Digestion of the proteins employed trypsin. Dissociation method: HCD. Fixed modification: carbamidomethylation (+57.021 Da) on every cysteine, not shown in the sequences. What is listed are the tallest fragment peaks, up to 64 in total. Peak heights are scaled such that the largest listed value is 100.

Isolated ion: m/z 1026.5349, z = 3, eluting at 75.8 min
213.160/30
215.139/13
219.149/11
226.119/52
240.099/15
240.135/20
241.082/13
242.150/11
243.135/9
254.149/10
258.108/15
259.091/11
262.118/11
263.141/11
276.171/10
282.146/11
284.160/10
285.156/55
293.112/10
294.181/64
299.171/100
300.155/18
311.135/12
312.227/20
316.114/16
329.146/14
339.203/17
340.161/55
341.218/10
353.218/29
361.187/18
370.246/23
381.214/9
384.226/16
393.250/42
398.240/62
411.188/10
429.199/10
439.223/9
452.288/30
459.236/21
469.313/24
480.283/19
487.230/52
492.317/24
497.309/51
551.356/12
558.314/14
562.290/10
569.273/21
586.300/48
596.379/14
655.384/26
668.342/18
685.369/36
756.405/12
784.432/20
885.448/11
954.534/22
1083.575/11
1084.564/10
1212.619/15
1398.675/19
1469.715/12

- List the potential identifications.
  1. GQLVVVPQNFVVAEQAGEEEGLEYVVFK | 0.99

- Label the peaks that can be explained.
  240.099 int AGE-18, 258.108 int AGE, 276.171 y2-18, 282.146 b3-17, 294.181 y2, 299.171 b3, 300.155 int VAE, 311.135 int AEQ-18, 312.227 int LVV, 316.114 int GEE, 329.146 int AEQ, 340.161 int PQN, 341.218 int QLV, 361.187 int NFV, 370.246 a4, 381.214 b4-17, 393.250 y3, 398.240 b4, 429.199 int EEGL, 469.313 a5, 480.283 b5-17, 487.230 int PQNF, 492.317 y4, 497.309 b5, 586.300 int PQNFV, 596.379 b6, 655.384 y5, 685.369 int PQNFVV, 784.432 y6, 954.534 y8, 1083.575 y9, 1212.619 y10, 1398.675 y12, 1469.715 y13

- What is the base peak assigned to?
  The ion observed at m/z 299.171 is b3. It represents the first 3 residues (GQL), charge 1+.

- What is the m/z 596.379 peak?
  Identity of m/z 596.379: b6 - the first 6 residues (GQLVVV), charge 1+.